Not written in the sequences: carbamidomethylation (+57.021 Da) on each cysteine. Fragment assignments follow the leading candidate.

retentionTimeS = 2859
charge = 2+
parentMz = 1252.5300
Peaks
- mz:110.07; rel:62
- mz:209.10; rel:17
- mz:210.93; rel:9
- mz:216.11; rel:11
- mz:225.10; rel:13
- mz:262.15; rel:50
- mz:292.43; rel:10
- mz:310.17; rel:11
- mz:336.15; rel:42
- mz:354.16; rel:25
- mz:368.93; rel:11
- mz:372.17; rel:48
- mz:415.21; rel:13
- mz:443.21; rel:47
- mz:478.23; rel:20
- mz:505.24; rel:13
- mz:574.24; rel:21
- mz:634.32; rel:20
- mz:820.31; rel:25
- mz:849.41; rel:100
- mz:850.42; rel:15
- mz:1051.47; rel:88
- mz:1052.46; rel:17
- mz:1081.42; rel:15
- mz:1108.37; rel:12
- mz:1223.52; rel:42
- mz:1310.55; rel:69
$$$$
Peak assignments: 262.15 [y2 +SR], 478.23 [y4 +SE], 634.32 [y6 +GV], 849.41 [y9 +GSA], 1051.47 [y11 +SD], 1223.52 [y13 +GD], 1310.55 [y14 +S], 372.17 [b3 +FSH], 443.21 [b4 +A], 574.24 [b5 +M], 820.31 [b7 +MD], 1081.42 [b9 +FN], 354.16 [b3-18], 415.21 [a4], 209.10 [int HA], 225.10 [int SH], 110.07 [imm(H)]
Peptide candidates:
1) FSHAMMDFNLSGDSDGSAGVSESR | very high, 99%
Modifications: none | Chemical formula: C102H154N30O40S2 | Mass error: +3.0 ppm | Bonds covered: 12 of 23 | From protein: Transcription factor SOX-5 (SOX5, P35711) | Taxon: Homo sapiens | Measured neutral mass: 2503.045 Da | Order not fixed by the main ion series: F1-H3, M6-D7, F8-N9, G12-D13, S14-D15, G16-A18, G19-V20, S21-E22, S23-R24

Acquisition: Species: Homo sapiens. Digest: trypsin. Fragmentation used: HCD.